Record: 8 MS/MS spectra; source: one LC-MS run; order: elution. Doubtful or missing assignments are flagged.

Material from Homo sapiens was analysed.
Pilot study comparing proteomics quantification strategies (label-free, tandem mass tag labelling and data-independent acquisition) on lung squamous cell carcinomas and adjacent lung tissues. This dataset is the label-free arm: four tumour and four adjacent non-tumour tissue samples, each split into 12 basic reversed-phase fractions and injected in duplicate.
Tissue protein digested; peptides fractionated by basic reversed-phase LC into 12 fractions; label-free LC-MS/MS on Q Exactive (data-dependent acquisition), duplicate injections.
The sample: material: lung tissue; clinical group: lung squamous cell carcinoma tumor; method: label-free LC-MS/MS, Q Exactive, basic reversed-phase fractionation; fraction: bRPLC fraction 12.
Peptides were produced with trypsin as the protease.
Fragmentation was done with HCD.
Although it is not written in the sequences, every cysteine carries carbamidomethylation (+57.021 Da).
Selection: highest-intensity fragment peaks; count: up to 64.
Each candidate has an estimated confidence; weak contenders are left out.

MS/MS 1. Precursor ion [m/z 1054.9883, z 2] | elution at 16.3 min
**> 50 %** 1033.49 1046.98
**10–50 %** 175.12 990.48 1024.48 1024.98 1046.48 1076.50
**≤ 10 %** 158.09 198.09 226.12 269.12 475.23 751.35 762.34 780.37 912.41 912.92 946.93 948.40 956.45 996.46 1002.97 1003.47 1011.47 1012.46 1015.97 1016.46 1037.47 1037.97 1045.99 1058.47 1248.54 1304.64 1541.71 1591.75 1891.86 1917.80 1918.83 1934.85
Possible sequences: {"[+43.0058]-GPAGPQGPRGDKGETGEQGDR": "90%"}
Cleavages seen: 9 of 20; Neutral mass: 2107.962 Da
Ion assignments:
y1-NH3: 158.09
y1: 175.12
b2: 198.09
internal PQ: 226.12
b3: 269.12
y4: 475.23
y14 2+: 751.35
y7: 762.34
y18-NH3 2+: 912.41
y9: 948.40
y19 2+: 956.45
y20-NH3 2+: 996.46
b11-NH3: 1016.46
b11: 1033.49
parent-H2O 2+: 1045.99
parent-NH3 2+: 1046.48
parent-NH3 2+ isotope: 1046.98
y10: 1076.50
y12: 1248.54
y15-NH3: 1541.71
b20: 1934.85

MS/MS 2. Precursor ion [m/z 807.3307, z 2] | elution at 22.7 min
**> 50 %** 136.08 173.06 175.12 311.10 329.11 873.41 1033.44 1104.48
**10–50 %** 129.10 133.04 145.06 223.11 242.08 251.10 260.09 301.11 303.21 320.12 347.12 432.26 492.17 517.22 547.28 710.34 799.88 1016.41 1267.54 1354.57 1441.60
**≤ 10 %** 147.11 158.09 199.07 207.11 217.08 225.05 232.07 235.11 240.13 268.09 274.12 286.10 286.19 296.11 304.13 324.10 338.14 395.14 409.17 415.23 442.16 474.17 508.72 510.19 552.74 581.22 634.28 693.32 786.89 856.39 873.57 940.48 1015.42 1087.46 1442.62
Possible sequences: {"[+43.0058]-ESSYACYYDEKR": "99%"}
Cleavages seen: 11 of 11; Neutral mass: 1612.647 Da
Ion assignments:
C(cam) immonium: 133.04
Y immonium: 136.08
a1: 145.06
y1-NH3: 158.09
b1: 173.06
y1: 175.12
internal YA-CO: 207.11
internal SY-CO: 223.11
internal AC: 232.07
internal YA: 235.11
b2-H2O: 242.08
internal SY: 251.10
b2: 260.09
y2-NH3: 286.19
internal CY-CO: 296.11
y2: 303.21
internal SSY-H2O: 320.12
internal CY: 324.10
b3-H2O: 329.11
internal SSY: 338.14
b3: 347.12
internal YAC: 395.14
internal SSYA: 409.17
y3-NH3: 415.23
y3: 432.26
internal YYD: 442.16
b4-H2O: 492.17
b4: 510.19
y7 2+: 517.22
y4: 547.28
y8 2+: 552.74
b5: 581.22
y9 2+: 634.28
y5-NH3: 693.32
y5: 710.34
y6-NH3: 856.39
y6: 873.41
y7-H2O: 1015.42
y7-NH3: 1016.41
y7: 1033.44
y8-NH3: 1087.46
y8: 1104.48
y9: 1267.54
y10: 1354.57
y11: 1441.60

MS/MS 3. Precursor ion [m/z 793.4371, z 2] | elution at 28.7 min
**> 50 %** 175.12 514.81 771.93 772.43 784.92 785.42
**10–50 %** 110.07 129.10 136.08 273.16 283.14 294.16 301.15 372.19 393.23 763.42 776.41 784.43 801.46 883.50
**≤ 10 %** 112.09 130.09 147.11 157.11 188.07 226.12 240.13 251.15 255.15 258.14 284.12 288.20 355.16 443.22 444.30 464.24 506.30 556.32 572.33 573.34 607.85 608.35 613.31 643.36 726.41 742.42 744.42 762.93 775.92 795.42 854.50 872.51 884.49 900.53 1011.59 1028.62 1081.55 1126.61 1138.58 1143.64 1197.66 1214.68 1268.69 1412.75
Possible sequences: {"[+43.0058]-GSLAADKVVEEIRR": "99%"}
Cleavages seen: 11 of 13; Neutral mass: 1584.860 Da
Ion assignments:
R-NH3 immonium: 112.09
y1-H2O: 157.11
y1: 175.12
b2: 188.07
a3: 273.16
b3-H2O: 283.14
b3: 301.15
b4: 372.19
b5: 443.22
y3: 444.30
y8-NH3 2+: 506.30
y8 2+: 514.81
y4-NH3: 556.32
y9 2+: 572.33
y4: 573.34
y10 2+: 607.85
y10 2+ isotope: 608.35
y11 2+: 643.36
parent-H2O 2+: 784.43
parent-NH3 2+: 784.92
parent-NH3 2+ isotope: 785.42
y6: 801.46
y7-NH3: 883.50
b9: 884.49
y7: 900.53
y8-NH3: 1011.59
y8: 1028.62
y9-NH3: 1126.61
y9: 1143.64
y10-NH3: 1197.66
y10: 1214.68
y11-NH3: 1268.69

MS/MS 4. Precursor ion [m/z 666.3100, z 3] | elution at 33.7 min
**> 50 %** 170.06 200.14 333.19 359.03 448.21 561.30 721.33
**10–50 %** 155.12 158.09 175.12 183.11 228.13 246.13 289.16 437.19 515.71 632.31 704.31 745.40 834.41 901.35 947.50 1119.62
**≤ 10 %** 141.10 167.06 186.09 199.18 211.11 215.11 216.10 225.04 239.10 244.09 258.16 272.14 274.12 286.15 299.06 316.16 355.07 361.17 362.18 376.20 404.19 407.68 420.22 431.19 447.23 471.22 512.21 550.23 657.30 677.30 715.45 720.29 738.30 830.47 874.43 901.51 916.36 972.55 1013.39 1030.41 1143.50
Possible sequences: {"[+43.0058]-N[+0.9840]LNEKDYELLCLDGTR": "45%", "[+43.0058]-NLN[+0.9840]EKDYELLCLDGTR": "40%"}
The fragments leave the site open.
Neutral mass: 1995.908 Da
Ion assignments for the first candidate:
y1-NH3: 158.09
y1: 175.12
internal LN-CO: 200.14
y4-NH3 2+: 216.10
internal LN: 228.13
internal NE: 244.09
internal LC-CO: 246.13
y2-H2O: 258.16
internal LC: 274.12
y3-NH3: 316.16
y3: 333.19
y6 2+: 361.17
y4-NH3: 431.19
y4: 448.21
y5: 561.30
y6-NH3: 704.31
y6: 721.33
y7: 834.41
y8: 947.50

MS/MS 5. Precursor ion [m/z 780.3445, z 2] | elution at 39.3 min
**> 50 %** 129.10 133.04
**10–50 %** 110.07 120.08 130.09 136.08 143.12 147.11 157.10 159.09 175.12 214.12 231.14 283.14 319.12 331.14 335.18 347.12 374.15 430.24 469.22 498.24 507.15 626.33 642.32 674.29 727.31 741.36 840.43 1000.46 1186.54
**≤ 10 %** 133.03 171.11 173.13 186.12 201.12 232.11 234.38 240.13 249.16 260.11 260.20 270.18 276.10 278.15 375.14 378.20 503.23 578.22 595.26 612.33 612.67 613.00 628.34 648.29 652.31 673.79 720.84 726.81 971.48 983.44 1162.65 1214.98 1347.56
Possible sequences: {"[+43.0058]-GICWCVDKYGMK": "99%"}
Cleavages seen: 10 of 11; Neutral mass: 1558.674 Da
Ion assignments:
y1-H2O: 129.10
y1-NH3: 130.09
C(cam) immonium: 133.04
Y immonium: 136.08
y1: 147.11
W immonium: 159.09
a2: 186.12
b2: 214.12
y2: 278.15
y3: 335.18
b3: 374.15
y4: 498.24
internal CVDK: 503.23
internal CWC: 507.15
y5: 626.33
y10 2+: 673.79
y6: 741.36
y7: 840.43
y8: 1000.46
y9: 1186.54

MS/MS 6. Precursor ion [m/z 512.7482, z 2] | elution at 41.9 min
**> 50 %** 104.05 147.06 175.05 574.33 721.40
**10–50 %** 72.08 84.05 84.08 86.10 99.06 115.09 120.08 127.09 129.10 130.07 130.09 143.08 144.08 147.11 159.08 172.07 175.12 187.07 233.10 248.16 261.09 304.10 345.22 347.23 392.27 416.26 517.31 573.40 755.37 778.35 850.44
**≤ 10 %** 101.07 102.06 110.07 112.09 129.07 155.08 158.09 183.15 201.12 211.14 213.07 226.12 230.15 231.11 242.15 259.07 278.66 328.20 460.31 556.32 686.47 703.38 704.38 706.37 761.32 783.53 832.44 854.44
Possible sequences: {"[+43.0058]-MEFGTAGLR": "99%"}
Cleavages seen: 7 of 8; Neutral mass: 1023.482 Da
Ion assignments:
E-H2O immonium: 84.05
L/I immonium: 86.10
internal AG-CO: 101.07
E immonium: 102.06
M immonium: 104.05
R-NH3 immonium: 112.09
F immonium: 120.08
internal AG: 129.07
a1: 147.06
y1-NH3: 158.09
internal GT: 159.08
b1: 175.05
y1: 175.12
internal AGL: 242.15
y6-H2O 2+: 278.66
b2: 304.10
y3-NH3: 328.20
y3: 345.22
y4: 416.26
y5: 517.31
y6-H2O: 556.32
y6: 574.33
y7-H2O: 703.38
y7-NH3: 704.38
y7: 721.40
y8-H2O: 832.44
y8: 850.44

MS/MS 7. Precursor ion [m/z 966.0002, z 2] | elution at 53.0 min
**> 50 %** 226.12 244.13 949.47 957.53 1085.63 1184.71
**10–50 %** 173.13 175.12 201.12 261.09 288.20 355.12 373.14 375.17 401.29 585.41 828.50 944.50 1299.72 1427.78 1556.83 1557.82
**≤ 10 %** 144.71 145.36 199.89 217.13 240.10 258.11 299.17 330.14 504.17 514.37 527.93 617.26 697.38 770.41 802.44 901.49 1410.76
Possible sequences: {"[+43.0058]-SLMEQDVKENEALLLR": "99%"}
Cleavages seen: 13 of 15; Neutral mass: 1929.986 Da
Ion assignments:
y1: 175.12
b2-H2O: 226.12
internal EQ-H2O: 240.10
b2: 244.13
internal EQ: 258.11
internal ME: 261.09
y2: 288.20
internal EQD-H2O: 355.12
internal EQD: 373.14
b3: 375.17
y3: 401.29
y4: 514.37
y5: 585.41
y13-NH3 2+: 770.41
y7: 828.50
y8: 957.53
y9: 1085.63
y10: 1184.71
y11: 1299.72
y12-NH3: 1410.76
y12: 1427.78
y13: 1556.83

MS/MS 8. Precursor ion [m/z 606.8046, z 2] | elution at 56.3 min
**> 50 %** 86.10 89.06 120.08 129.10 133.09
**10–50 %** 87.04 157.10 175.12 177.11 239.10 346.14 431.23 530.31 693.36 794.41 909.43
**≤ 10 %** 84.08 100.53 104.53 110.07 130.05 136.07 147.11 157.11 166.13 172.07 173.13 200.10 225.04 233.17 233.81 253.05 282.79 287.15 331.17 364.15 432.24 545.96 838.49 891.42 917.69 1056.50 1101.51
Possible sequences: {"[+43.0058]-IFDTYVGAQR": "99%"}
Cleavages seen: 7 of 9; Neutral mass: 1211.595 Da
Ion assignments:
L/I immonium: 86.10
F immonium: 120.08
a1: 129.10
Y immonium: 136.07
b1: 157.10
y1-H2O: 157.11
y1: 175.12
internal FDT-H2O: 346.14
internal FDT: 364.15
y4: 431.23
y5: 530.31
y6: 693.36
y7: 794.41
y8-H2O: 891.42
y8: 909.43
y9: 1056.50